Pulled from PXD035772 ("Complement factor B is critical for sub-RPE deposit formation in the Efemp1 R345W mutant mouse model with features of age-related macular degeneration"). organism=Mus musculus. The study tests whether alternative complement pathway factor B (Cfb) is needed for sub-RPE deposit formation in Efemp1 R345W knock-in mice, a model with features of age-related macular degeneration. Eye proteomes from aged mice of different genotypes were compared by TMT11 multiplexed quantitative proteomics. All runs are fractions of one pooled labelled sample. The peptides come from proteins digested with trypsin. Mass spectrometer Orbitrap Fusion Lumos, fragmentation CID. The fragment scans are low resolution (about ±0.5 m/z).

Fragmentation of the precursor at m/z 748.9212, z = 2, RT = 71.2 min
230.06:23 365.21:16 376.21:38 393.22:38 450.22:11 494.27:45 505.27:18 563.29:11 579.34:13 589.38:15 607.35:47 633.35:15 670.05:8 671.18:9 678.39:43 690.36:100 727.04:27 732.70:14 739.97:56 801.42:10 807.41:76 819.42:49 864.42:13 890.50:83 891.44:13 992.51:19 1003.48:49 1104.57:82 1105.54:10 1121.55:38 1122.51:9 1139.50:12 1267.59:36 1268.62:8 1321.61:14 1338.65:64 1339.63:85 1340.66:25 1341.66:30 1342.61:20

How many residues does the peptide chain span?
9 residues.

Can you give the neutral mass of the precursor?
Subtract 1.00728 from the m/z and multiply the result by 2: 1495.828 Da.

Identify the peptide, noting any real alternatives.
1) [+229.1629]-YTIAEGQEK[+229.1629]: 0.99

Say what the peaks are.
  365.21 a_1
  376.21 y_1
  393.22 b_1
  494.27 b_2
  505.27 y_2
  579.34 a_3
  589.38 b_3-H2O
  607.35 b_3
  633.35 y_3
  678.39 b_4
  690.36 y_4
  739.97 parent-H2O^2
  801.42 y_5-H2O
  807.41 b_5
  819.42 y_5
  864.42 b_6
  890.50 y_6
  891.44 y_6 iso1
  992.51 b_7
  1003.48 y_7
  1104.57 y_8
  1105.54 y_8 iso1
  1121.55 b_8
  1122.51 b_8 iso1

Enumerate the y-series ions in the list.
y1, y2, y3, y4, y5, y6, y7 and y8.